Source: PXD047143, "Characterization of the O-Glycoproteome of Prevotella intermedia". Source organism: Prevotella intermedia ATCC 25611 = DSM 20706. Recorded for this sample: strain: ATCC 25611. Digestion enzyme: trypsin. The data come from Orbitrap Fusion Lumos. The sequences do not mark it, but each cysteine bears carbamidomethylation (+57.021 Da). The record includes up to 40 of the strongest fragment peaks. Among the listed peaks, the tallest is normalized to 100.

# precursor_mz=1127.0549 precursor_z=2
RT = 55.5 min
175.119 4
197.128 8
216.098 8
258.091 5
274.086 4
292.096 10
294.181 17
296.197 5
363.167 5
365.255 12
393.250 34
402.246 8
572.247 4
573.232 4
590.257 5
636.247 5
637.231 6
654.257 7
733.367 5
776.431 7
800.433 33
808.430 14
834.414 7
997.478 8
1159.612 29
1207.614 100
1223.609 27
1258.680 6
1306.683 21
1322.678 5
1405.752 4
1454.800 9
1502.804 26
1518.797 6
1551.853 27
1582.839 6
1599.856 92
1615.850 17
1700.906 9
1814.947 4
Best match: GSM(+15.99)FNTPPVVPIYTAMENLR
Estimated probability: 99%
Other contenders: none
Molecular formula: C100H157N25O30S2
Monoisotopic mass: 2252.0970 Da
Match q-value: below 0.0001
Protein: Phosphoserine aminotransferase (serC, A0A2D3L5L3)
Taxon: Prevotella intermedia
What each peak is:
| m/z | ion |
|---|---|
| 175.119 | y1+ |
| 402.246 | y3+ |
| 733.367 | y6+ |
| 834.414 | y7+ |
| 997.478 | y8+ |
| 1207.614 | y10+ |
| 1306.683 | y11+ |
| 1405.752 | y12+ |
| 1502.804 | y13+ |
| 1599.856 | y14+ |
| 800.433 | y14++ |
| 1700.906 | y15+ |
| 1814.947 | y16+ |
| 292.096 | b3+ |
| 654.257 | b6+ |
| 1582.839 | y14-NH3+ |
| 274.086 | b3-H2O+ |
| 590.257 | b6-CH4SO+ |
| 636.247 | b6-H2O+ |
| 637.231 | b6-NH3+ |
| 197.128 | int. PV |
| 216.098 | int. NT |
| 294.181 | int. PPV |
| 296.197 | int. PVV |
| 363.167 | int. FNT |
| 393.250 | int. PPVV |